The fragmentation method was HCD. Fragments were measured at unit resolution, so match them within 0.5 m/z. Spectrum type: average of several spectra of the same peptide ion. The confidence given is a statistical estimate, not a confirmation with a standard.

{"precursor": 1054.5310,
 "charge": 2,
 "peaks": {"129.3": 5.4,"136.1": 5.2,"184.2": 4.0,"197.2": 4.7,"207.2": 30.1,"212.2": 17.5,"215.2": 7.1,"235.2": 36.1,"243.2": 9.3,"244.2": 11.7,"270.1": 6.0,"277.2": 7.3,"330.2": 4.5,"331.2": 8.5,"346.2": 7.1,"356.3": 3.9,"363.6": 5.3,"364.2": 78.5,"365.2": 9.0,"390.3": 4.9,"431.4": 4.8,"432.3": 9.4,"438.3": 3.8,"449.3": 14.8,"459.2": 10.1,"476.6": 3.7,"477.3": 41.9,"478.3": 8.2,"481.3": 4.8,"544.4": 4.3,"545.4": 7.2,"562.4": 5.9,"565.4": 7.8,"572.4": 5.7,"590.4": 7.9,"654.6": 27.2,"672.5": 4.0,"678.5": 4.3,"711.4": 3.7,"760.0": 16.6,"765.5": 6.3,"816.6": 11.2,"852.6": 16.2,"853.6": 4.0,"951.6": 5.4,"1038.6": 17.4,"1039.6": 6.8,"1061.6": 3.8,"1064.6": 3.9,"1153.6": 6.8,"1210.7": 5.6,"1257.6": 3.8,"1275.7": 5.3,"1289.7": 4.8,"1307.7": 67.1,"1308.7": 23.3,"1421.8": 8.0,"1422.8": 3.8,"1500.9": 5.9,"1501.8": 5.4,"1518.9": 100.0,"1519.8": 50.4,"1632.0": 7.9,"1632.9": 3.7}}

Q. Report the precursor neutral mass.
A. Mass (neutral) 2107.047 Da, computed as (m/z − 1.00728) × 2.

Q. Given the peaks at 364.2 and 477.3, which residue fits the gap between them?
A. The residue mass of leucine or isoleucine (L/I) is 113.1, which matches the gap of 113.1.

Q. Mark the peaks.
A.
- 244.2: y2
- 331.2: y3
- 478.3: y4
- 565.4: y5
- 678.5: y6
- 765.5: y7
- 852.6: y8
- 951.6: y9
- 1038.6: y10
- 1153.6: y11
- 1210.7: y12
- 1307.7: y13
- 654.6: y13++
- 1421.8: y14
- 711.4: y14++
- 1518.9: y15
- 760.0: y15++
- 1632.0: y16
- 816.6: y16++
- 235.2: b2
- 364.2: b3
- 477.3: b4
- 590.4: b5
- 1289.7: y13-H2O
- 1500.9: y15-H2O
- 346.2: b3-H2O
- 459.2: b4-H2O
- 572.4: b5-H2O
- 207.2: a2
- 449.3: a4
- 562.4: a5
- 365.2: b3 isotope
- 853.6: y8 isotope
- 1039.6: y10 isotope
- 1308.7: y13 isotope
- 1422.8: y14 isotope
- 1519.8: y15 isotope
- 1632.9: y16 isotope

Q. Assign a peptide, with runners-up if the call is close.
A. SFEILPNPGDSVSSLSFSPK (confidence 99%)

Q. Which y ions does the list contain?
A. y2, y3, y4, y5, y6, y7, y8, y9, y10, y11, y12, y13, y14, y15 and y16.

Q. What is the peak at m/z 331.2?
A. m/z 331.2 = y3; the last 3 residues (SPK), charge 1+.